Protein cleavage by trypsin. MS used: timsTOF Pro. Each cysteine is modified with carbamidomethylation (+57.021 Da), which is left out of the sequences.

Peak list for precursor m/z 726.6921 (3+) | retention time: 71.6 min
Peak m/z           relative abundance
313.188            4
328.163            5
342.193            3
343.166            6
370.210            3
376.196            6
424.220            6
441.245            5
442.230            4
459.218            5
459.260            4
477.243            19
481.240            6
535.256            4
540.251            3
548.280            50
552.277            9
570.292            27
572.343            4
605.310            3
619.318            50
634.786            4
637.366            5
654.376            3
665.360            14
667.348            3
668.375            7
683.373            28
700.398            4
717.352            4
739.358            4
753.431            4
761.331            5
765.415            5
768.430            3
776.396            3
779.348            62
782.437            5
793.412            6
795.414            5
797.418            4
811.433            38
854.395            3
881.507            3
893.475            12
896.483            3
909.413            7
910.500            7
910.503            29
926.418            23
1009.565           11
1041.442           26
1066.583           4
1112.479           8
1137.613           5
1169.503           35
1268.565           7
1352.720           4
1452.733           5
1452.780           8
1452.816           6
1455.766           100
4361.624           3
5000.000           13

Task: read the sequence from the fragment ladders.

The precursor ion at m/z 726.6921 carries charge 3+, so its neutral mass is 2177.054 Da.

With water plus a proton (19.018) as the starting point, the y ladder from the C-terminus reads:
y? 376.196: +357.178 = a gap of unknown composition
y? 477.243: +101.047 = T
y? 548.280: +71.037 = A
y? 619.318: +71.038 = A
y? 779.348: +160.030 = C(+57.02)
y? 926.418: +147.070 = F
y? 1041.442: +115.024 = D
y? 1112.479: +71.037 = A
y? 1169.503: +57.024 = G
y? 1268.565: +99.062 = V
Gap between the last y ion and the whole peptide (MH+): 909.50 = a gap of unknown composition

Reading the b ions from the N-terminus, with a proton (1.007) as the start:
b? 442.230: +441.223 = a gap of unknown composition
b? 570.292: +128.062 = Q
b? 683.373: +113.081 = L/I
b? 811.433: +128.060 = Q
b? 910.500: +99.067 = V
b? 1009.565: +99.065 = V
b? 1066.583: +57.018 = G

Result: [gap 441.223]QLQVVGADFCAAT[gap 357.178], incomplete where a mass is shown. Leu and Ile weigh the same, so both are written L.

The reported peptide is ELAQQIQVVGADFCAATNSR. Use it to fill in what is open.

441.223 Da is ELAQ, whose residues add up to 441.222.
357.178 Da is NSR, whose residues add up to 357.176.
Calculated mass 2177.054 Da; observed 2177.054 Da.

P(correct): 0.99
Annotation:
ion	m/z
y3	376.196
y4	477.243
y5	548.280
y6	619.318
y7	779.348
y8	926.418
y9	1041.442
y10	1112.479
y11	1169.503
y12	1268.565
y12 2+	634.786
b4	442.230
b5	570.292
b6	683.373
b7	811.433
b8	910.500
b9	1009.565
b10	1066.583
y7-H2O	761.331
b4-H2O	424.220
b5-H2O	552.277
b6-H2O	665.360
b7-H2O	793.412
b8-NH3	893.475
int(LAQ)	313.188
int(AQQ)	328.163
int(QQI)	370.210
int(LAQQ)	441.245